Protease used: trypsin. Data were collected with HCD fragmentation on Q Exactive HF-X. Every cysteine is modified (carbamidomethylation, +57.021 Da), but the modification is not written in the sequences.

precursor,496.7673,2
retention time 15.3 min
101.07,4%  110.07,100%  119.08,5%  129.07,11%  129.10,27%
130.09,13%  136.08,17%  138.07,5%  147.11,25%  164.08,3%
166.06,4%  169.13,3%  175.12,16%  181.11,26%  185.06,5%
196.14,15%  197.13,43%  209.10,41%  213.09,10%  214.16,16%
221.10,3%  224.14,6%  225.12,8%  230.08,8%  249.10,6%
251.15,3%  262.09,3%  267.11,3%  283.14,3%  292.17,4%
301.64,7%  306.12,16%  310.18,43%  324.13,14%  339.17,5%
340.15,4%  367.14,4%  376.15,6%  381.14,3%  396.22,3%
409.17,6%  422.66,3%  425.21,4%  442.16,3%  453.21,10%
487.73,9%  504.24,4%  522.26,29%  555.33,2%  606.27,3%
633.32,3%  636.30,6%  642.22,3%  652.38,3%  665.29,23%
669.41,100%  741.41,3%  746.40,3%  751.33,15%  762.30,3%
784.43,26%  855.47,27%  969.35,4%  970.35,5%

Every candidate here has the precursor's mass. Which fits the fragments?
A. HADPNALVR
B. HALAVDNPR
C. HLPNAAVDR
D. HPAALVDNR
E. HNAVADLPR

A
Matched ions (b and y): 7 for A, 4 for B, 3 for C, 2 for D and 2 for E.

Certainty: 99%
Annotated peaks: 110.07: imm(H) | 175.12: y1 | 181.11: a2 | 209.10: b2 | 213.09: internal DP | 283.14: internal PNA | 306.12: b3-H2O | 324.13: b3 | 396.22: internal PNAL | 555.33: y5-NH3 | 606.27: b6 | 652.38: y6-NH3 | 669.41: y6 | 784.43: y7 | 855.47: y8